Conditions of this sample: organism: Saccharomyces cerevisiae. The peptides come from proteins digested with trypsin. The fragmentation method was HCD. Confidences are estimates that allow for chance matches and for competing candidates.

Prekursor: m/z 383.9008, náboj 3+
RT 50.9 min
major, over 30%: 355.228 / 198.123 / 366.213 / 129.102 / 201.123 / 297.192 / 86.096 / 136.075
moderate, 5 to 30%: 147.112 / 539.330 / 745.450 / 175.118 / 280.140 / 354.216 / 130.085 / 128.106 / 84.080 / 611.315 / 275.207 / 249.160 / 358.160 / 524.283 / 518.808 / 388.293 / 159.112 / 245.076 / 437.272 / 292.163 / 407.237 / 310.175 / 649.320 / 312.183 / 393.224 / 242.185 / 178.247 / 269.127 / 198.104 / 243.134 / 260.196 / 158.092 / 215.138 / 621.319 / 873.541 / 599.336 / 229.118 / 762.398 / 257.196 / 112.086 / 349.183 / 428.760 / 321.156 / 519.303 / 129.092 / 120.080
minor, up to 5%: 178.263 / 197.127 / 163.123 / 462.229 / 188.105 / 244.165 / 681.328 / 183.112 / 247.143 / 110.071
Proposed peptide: LYKDEIIKK (confident)
Modifications: none; Chemical formula: C54H92N12O15; Calculated mass: 1148.6805 Da; Precursor mass error: +0.1 ppm; Bonds covered: 7 of 8; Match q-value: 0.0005; Precursor neutral mass: 1148.681 Da; Stretches of unproven order: D4-E5
What each peak is: 84.080 is imm. K-17; 86.096 is imm. L/I; 129.102 is y1-18; 130.085 is y1-17; 136.075 is imm. Y; 147.112 is y1; 249.160 is a2; 257.196 is y2-18; 275.207 is y2; 358.160 is int. DEI; 388.293 is y3; 428.760 is y7-17^2; 437.272 is y7^2; 518.808 is y8^2; 649.320 is b5; 745.450 is y6; 762.398 is b6; 873.541 is y7